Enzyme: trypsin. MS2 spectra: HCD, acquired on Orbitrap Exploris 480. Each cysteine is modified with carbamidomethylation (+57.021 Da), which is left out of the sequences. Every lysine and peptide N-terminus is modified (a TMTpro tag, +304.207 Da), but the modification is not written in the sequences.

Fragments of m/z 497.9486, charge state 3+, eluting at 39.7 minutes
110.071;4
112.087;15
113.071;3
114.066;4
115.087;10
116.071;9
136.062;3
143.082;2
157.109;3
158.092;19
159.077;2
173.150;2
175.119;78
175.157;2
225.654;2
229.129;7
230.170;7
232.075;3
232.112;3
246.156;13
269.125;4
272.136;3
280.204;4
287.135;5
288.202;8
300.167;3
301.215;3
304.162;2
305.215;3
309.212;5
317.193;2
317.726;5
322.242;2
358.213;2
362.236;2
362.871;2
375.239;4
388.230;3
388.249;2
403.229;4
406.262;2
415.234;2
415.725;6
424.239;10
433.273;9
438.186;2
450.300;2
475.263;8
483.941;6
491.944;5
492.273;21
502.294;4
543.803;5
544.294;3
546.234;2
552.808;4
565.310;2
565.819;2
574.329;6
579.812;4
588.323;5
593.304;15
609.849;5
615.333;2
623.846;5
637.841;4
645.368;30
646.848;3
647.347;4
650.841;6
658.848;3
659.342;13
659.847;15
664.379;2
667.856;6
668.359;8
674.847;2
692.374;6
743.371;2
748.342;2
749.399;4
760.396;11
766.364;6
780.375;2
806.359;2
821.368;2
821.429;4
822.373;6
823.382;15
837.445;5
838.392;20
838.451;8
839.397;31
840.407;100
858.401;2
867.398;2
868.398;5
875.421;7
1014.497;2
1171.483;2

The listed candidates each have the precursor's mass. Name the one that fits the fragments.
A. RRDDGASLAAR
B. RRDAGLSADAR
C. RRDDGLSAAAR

Candidate C: RRDDGLSAAAR. Matched b and y fragment ions: 10 for A, 6 for B and 13 for C.

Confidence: almost certain
Ion assignments:
- y1, 175.119
- y2, 246.156
- y3, 317.193
- y4, 388.230
- y5, 475.263
- y7, 645.368
- y8, 760.396
- y9, 875.421
- b2(2+), 309.212
- b4(2+), 424.239
- b7(2+), 552.808
- b8(2+), 588.323
- b9(2+), 623.846
- y1-H2O, 157.109
- y1-NH3, 158.092
- y2-NH3, 229.129
- y3-NH3, 300.167
- y8-NH3, 743.371
- y9-NH3, 858.401
- y10-NH3, 1014.497
- b3-NH3(2+), 358.213
- b4-H2O(2+), 415.234
- b4-NH3(2+), 415.725
- b7-H2O(2+), 543.803
- b7-NH3(2+), 544.294
- b8-NH3(2+), 579.812
- b9-NH3(2+), 615.333
- precursor-H2O(3+), 491.944
- precursor-NH3(3+), 492.273
- R-NH3 immonium, 112.087
- intact tag, 305.215